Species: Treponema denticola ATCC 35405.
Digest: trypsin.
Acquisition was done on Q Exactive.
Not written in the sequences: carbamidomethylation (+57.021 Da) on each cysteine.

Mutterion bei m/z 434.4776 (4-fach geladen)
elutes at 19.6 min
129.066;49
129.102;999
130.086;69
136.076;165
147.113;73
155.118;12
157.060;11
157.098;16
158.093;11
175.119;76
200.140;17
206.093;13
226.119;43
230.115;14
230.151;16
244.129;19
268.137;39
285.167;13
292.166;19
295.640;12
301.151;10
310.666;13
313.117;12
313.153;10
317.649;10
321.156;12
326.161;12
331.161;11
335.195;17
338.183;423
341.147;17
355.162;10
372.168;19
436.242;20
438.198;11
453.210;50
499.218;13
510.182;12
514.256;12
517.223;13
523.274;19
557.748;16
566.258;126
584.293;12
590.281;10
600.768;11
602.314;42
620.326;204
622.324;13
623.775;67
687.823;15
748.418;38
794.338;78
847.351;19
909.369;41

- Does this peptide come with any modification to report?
  None.

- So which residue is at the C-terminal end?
  K = lysine.

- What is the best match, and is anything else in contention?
  AGSDKETQAVKPSTSTK (prob. 99%)

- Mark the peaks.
  147.113 y1 | 335.195 y3 | 436.242 y4 | 523.274 y5 | 620.326 y6 | 310.666 y6++ | 748.418 y7 | 129.066 b2 | 230.115 b5++ | 129.102 y1-H2O | 130.086 y1-NH3 | 230.151 y2-H2O | 602.314 y6-H2O | 313.117 b4-H2O

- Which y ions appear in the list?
  y1, y3, y4, y5, y6 and y7.

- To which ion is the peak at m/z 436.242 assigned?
  The peak at m/z 436.242 belongs to y4, i.e. the last 4 residues (TSTK), charge 1+.

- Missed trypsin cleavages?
  The peptide has 1, after K5.

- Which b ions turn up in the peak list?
  b2 and b5.